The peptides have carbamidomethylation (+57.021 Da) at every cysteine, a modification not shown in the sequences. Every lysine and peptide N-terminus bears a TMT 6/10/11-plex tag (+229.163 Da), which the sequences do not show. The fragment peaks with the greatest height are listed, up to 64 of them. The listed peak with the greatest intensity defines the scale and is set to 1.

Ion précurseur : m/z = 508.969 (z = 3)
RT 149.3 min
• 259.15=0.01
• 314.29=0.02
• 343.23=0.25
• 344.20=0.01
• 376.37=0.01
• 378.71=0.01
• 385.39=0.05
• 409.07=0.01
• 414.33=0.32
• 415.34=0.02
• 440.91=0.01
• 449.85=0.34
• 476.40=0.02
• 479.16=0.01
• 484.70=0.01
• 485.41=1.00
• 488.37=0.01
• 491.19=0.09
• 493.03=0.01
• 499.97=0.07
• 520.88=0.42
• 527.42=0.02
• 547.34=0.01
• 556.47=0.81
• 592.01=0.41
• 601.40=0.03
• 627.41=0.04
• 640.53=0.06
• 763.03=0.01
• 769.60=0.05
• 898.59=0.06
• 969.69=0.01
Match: LLALEEAAAAPAR
Assignment confidence: high, 99%
PTMs: only the fixed ones
Bonds covered: 7 of 12
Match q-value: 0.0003
Species: Homo sapiens
Residues the ladder does not order: L1-A3, P11-R13
Peaks accounted for:
| m/z | ion |
|---|---|
| 343.23 | y3 |
| 385.39 | b5^2+ |
| 414.33 | y4 |
| 415.34 | y4 M+1 |
| 449.85 | b6^2+ |
| 476.40 | b7-H2O^2+ |
| 485.41 | y5 or b7^2+ |
| 491.19 | y10-H2O^2+ or y10-NH3^2+ |
| 499.97 | y10^2+ |
| 520.88 | b8^2+ |
| 527.42 | b3 |
| 556.47 | y6 or b9^2+ |
| 592.01 | y12^2+ or b10^2+ |
| 627.41 | y7 |
| 640.53 | b4 |
| 769.60 | b5 |
| 898.59 | b6 |

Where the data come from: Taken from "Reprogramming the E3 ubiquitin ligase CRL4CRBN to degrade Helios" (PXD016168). The sample originates from Homo sapiens. Sample conditions: run type: fraction series; strain: Jurkat; material: cells; health: T-cell acute lymphoblastic leukemia cell line; time: 4 hours; tmt channels: vehicle (DMSO) x3, ALV1 1 µM, ALV2 1 µM; fraction: 13. enzyme=trypsin. The instrument in this experiment was Orbitrap Fusion Lumos; ions were fragmented by CID. Expect fragment mass errors of up to 0.5 m/z.